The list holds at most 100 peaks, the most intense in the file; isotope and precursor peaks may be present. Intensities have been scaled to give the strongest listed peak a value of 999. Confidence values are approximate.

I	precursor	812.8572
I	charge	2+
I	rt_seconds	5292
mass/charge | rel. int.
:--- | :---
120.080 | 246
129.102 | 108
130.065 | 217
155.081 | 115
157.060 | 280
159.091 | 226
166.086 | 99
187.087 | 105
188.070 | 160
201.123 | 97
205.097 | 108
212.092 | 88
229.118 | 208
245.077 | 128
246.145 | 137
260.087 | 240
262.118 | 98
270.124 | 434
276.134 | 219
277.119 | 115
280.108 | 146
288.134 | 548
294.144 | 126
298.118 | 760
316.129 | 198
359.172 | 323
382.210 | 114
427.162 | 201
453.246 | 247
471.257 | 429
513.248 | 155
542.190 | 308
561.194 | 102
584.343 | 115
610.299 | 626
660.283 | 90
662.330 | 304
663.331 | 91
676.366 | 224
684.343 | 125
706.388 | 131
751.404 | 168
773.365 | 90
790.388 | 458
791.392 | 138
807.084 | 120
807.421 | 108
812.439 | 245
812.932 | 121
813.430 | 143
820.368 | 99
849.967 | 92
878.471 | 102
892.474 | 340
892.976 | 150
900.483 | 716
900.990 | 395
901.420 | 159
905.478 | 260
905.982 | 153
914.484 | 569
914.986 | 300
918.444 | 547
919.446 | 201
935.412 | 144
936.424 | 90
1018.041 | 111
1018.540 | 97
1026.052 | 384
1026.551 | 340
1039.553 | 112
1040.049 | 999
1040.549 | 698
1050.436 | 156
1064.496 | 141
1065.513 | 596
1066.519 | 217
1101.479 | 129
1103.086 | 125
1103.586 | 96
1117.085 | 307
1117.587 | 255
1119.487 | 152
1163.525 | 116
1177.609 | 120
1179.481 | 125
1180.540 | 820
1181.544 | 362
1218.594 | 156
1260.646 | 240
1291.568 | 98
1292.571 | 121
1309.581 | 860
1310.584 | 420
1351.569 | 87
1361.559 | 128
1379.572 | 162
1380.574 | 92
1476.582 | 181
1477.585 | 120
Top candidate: EWEDFQQRMENL (confident)
Mods: none
Chemical formula: C70H101N19O24S
Calculated monoisotopic mass: 1623.6988 Da
Share of listed intensity explained: 40%
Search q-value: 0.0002
Measured neutral mass: 1623.700 Da
Order not shown by the fragments: E1-W2, M9-E10, N11-L12
Labelled peaks:
120.080 → imm. F
159.091 → imm. W
229.118 → y2-NH3
246.145 → y2
288.134 → a2
298.118 → b2-H2O
316.129 → b2
427.162 → b3-H2O
542.190 → b4-H2O
662.330 → y5
663.331 → y5 13C
773.365 → y6-NH3
790.388 → y6
791.392 → y6 13C
901.420 → y7-NH3
918.444 → y7
919.446 → y7 13C
1065.513 → y8
1066.519 → y8 13C
1101.479 → b8-H2O
1119.487 → b8
1163.525 → y9-NH3
1180.540 → y9
1181.544 → y9 13C
1291.568 → y10-H2O
1292.571 → y10-H2O 13C
1309.581 → y10
1310.584 → y10 13C
1351.569 → a10
1361.559 → b10-H2O
1379.572 → b10
1380.574 → b10 13C
1476.582 → b11-NH3
1477.585 → b11-NH3 13C

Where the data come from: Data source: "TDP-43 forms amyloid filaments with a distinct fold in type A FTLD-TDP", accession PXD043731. The sample originates from Homo sapiens. Digestion: chymotrypsin. Acquired on Orbitrap Eclipse with HCD.